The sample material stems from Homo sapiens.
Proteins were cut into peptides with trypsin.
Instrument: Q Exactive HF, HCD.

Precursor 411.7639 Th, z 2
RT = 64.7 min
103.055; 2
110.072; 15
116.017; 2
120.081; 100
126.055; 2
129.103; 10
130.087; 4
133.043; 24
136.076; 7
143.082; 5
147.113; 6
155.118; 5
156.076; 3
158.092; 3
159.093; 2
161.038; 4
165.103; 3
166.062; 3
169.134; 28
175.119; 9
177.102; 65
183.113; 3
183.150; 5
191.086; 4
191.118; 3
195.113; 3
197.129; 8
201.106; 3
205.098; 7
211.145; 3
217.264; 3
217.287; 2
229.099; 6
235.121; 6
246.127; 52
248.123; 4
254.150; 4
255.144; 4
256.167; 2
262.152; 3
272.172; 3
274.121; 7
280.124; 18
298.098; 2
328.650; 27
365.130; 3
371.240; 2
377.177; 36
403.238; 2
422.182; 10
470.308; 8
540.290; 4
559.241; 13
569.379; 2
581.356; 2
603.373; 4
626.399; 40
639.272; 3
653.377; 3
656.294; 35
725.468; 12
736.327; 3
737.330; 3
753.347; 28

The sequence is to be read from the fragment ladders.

From precursor m/z 411.7639 and charge 2+, the neutral mass comes to 821.513 Da.

y series, reading in from the C-terminus, initial value water plus a proton (19.018):
y1 175.119: +156.101 = R
y2 272.172: +97.053 = P
y3 371.240: +99.068 = V
y4 470.308: +99.068 = V
y5 569.379: +99.071 = V
y6 626.399: +57.020 = G
y7 725.468: +99.069 = V
MH+ minus the last y ion: 97.05 = P

b ions, from the N-terminus, starting at a proton (1.007):
b2 197.129: +196.122 = a gap that fits P + V (order open)
b3 254.150: +57.021 = G

The match is PVGVVVPR (calculated mass 821.512 Da).

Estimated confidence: 0.99
Marked peaks: y1-17 (158.092); a2 (169.134); y1 (175.119); b2 (197.129); b3 (254.150); y2-17 (255.144); y2 (272.172); y3 (371.240); y4 (470.308); y5 (569.379); y6 (626.399); y7 (725.468)